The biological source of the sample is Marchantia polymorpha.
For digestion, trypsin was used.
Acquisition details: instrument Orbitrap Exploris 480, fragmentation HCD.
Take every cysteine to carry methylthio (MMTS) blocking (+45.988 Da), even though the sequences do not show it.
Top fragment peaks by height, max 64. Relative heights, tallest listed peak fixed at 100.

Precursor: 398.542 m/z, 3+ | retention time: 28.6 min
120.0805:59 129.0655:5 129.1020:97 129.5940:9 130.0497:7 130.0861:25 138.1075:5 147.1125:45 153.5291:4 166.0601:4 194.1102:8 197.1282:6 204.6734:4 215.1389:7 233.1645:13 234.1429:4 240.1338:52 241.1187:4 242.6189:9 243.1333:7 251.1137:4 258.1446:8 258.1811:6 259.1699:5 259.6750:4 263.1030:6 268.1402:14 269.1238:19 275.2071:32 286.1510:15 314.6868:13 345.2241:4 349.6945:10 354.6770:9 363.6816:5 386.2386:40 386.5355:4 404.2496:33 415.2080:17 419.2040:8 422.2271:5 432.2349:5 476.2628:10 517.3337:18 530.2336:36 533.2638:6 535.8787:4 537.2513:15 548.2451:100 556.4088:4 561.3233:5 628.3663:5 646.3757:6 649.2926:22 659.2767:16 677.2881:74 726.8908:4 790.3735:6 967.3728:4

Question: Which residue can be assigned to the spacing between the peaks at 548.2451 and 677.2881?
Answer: Difference 129.0430, in line with glutamate (E) (residue mass 129.0426).

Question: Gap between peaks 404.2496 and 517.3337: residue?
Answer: Taking the difference yields 113.0841, in agreement with leucine or isoleucine (L/I), residue mass 113.0841.

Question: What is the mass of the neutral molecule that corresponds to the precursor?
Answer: 1192.604 Da, calculated as (m/z − 1.00728) × 3.

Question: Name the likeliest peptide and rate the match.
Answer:
1. ERFDEIEKK, 99%

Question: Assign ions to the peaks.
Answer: Imm-F at 120.0805; y1-18 at 129.1020; y2-17(2+) at 129.5940; y1-17 at 130.0861; y2(2+) at 138.1075; y1 at 147.1125; int. EI-28 at 215.1389; int. EK-18 at 240.1338; int. EI at 243.1333; int. EK at 258.1446; y2-17 at 258.1811; y4(2+) at 259.1699; int. FD at 263.1030; b2-18 at 268.1402; b2-17 at 269.1238; y2 at 275.2071; b2 at 286.1510; y5-18(2+) at 314.6868; y3-18 at 386.2386; y3 at 404.2496; b3-18 at 415.2080; int. RFD at 419.2040; y4 at 517.3337; b4-18 at 530.2336; b4 at 548.2451; y5-18 at 628.3663; y5 at 646.3757; a5 at 649.2926; b5-18 at 659.2767; b5 at 677.2881; b6 at 790.3735

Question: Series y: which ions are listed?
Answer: y1, y2, y3, y4 and y5.